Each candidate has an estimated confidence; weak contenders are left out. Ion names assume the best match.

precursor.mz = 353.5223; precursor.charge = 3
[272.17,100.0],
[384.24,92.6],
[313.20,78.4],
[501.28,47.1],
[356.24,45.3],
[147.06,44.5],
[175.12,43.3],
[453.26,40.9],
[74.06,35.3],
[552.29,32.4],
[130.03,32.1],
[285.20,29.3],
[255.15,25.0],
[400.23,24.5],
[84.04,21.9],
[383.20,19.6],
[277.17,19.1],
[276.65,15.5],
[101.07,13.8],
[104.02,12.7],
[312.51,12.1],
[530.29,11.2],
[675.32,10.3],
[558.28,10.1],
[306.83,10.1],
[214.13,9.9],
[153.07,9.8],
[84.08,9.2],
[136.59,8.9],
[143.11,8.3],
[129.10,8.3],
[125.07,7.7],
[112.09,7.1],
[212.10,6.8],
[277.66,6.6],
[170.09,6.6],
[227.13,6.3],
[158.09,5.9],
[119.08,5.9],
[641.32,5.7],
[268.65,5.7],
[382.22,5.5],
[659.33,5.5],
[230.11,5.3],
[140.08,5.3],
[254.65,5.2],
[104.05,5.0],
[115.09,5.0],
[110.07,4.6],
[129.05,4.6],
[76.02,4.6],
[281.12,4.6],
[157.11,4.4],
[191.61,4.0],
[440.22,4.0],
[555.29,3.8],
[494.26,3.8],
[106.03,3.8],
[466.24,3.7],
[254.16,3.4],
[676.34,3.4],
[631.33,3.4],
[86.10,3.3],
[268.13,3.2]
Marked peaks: Imm-T at 74.06 | Imm-Q-NH3 at 84.04 | Imm-Q at 101.07 | Imm-R-NH3 at 112.09 | y2^2+ at 136.59 | y1-H2O at 157.11 | y1-NH3 at 158.09 | y1 at 175.12 | internal TQ-H2O at 212.10 | b2 at 214.13 | internal TQ at 230.11 | y2-H2O at 254.16 | y2-NH3 at 255.15 | y2 at 272.17 | a3 at 285.20 | b3 at 313.20 | a4 at 356.24 | y3-H2O at 382.22 | y3-NH3 at 383.20 | b4 at 384.24 | y3 at 400.23 | y4 at 501.28 | a5 at 530.29 | b5 at 558.28 | b6-H2O at 641.32 | b6 at 659.33 | y5 at 675.32
Likeliest peptide: RGVAC(+71.04)TQPR - good, 90%
Elemental formula: C42H75N17O13S
Bond coverage: 7 of 8
Protein's organism: Mus musculus

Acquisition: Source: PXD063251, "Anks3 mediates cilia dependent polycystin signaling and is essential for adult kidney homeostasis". Taxon: Mus musculus. Proteins were subjected to digestion with trypsin. Measured on Q Exactive Plus.